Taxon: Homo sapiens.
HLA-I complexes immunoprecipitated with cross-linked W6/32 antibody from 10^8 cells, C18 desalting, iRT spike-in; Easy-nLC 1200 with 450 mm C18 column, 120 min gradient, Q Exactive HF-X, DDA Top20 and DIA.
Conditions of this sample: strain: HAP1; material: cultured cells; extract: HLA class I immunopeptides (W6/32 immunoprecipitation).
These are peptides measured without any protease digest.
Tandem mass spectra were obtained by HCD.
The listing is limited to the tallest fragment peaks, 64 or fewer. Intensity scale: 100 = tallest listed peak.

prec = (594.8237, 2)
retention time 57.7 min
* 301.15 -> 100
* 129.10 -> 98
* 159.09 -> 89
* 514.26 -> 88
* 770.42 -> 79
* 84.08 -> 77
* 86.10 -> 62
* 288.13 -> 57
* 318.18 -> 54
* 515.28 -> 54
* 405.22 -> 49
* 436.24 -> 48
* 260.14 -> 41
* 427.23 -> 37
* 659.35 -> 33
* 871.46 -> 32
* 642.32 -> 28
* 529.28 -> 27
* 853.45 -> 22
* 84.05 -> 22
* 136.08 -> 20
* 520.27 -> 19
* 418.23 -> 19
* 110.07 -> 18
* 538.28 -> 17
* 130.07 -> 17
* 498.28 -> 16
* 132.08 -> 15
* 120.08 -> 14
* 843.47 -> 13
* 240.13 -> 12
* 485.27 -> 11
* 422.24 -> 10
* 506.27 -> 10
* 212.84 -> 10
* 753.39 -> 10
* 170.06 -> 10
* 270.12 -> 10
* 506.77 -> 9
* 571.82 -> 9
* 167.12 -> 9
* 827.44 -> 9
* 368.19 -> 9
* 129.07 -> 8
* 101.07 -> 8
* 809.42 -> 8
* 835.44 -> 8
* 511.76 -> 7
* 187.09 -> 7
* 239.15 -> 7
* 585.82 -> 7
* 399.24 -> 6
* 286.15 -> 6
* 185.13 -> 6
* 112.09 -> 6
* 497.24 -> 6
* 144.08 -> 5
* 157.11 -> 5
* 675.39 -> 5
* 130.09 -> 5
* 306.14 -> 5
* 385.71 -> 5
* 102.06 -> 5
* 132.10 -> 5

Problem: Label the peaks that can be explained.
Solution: imm(W) = 159.09; b4 = 514.26; b6 = 770.42; imm(K-NH3) = 84.08; imm(L/I) = 86.10; TW internal = 288.13; y2 = 318.18; b7++ = 436.24; TW-CO internal = 260.14; b7-H2O++ = 427.23; b7 = 871.46; b5 = 642.32; b8++ = 529.28; b7-H2O = 853.45; imm(E-H2O) = 84.05; b8-H2O++ = 520.27; a7 = 843.47; b6-NH3 = 753.39; TW-H2O internal = 270.12; imm(Q) = 101.07; parent-H2O++ = 585.82; b3 = 399.24; b2 = 286.15; imm(R-NH3) = 112.09; b4-NH3 = 497.24; y5 = 675.39; b6++ = 385.71; imm(E) = 102.06; y1 = 132.10

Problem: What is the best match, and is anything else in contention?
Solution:
  RELDQKTWL (prob. 99%)